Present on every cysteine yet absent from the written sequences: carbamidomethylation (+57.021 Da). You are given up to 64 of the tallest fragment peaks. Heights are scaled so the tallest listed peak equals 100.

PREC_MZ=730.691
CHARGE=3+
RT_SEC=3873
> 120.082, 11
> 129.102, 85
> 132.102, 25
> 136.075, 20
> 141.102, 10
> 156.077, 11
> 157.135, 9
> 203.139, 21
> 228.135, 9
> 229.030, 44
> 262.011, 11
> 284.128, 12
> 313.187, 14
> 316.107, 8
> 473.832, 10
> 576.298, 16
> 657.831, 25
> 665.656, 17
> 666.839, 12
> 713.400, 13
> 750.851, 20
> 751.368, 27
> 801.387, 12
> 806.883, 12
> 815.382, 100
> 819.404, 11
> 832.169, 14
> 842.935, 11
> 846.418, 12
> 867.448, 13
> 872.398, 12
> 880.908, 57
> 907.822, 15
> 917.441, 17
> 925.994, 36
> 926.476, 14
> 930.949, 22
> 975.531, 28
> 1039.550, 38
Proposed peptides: {"KPQREGGGNNLYGEEMVQAL": "90%"}
Modified residues: none
Formula: C92H148N28O32S
Theoretical neutral mass: 2189.0535 Da
Intensity explained: 35%
Peak annotations:
132.102: y1
136.075: imm. Y
203.139: y2
313.187: y3-H2O
576.298: b11^2
657.831: b12^2
801.387: y7-H2O
815.382: b15^2
872.398: b16-NH3^2
880.908: b16^2

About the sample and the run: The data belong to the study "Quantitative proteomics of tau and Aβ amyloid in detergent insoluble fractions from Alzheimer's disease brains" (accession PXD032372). The biological material was derived from Homo sapiens. Conditions of this sample: material: frontal cortex; clinical group: Alzheimer's disease. Proteolysis was carried out with Lys-N. Fragment spectra were generated by HCD and measured on Orbitrap Eclipse.